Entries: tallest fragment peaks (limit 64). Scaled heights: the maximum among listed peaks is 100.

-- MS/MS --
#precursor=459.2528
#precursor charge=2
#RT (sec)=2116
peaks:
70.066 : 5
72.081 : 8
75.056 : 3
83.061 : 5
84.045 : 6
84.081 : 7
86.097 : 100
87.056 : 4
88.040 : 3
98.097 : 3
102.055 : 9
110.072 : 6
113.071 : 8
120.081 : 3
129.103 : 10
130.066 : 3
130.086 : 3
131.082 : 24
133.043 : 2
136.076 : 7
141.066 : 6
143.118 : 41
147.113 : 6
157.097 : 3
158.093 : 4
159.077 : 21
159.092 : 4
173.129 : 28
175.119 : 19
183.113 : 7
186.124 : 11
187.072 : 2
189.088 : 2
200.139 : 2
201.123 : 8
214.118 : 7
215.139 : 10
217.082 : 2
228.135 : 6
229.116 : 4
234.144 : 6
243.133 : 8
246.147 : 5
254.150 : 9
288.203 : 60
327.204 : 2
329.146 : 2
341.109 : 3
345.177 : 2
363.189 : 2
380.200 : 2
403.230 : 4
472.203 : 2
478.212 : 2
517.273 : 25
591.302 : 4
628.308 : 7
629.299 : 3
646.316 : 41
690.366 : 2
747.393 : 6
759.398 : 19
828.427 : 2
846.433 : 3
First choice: (cam)-IGVLDESK 75%
Measured neutral mass: 916.491 Da
Peak annotations: 86.097 (immonium L/I) | 143.118 (a1) | 129.103 (y1-H2O) | 102.055 (immonium E) | 72.081 (immonium V) | 84.081 (immonium K-NH3) | 228.135 (b2) | 747.393 (y7) | 234.144 (y2) | 147.113 (y1) | 84.045 (immonium E-H2O) | 591.302 (y5) | 130.086 (y1-NH3) | 88.040 (immonium D) | 478.212 (y4) | 200.139 (a2) | 345.177 (y3-H2O) | 363.189 (y3) | 690.366 (y6) | 327.204 (b3)

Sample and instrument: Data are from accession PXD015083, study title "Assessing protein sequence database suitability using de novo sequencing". The sample: organism: Leucoraja erinacea (little skate); material: ampullae of Lorenzini hydrogel; extract: tryptic digest, MCX solid phase extraction. Cleavage enzyme: trypsin. Dissociation method: HCD.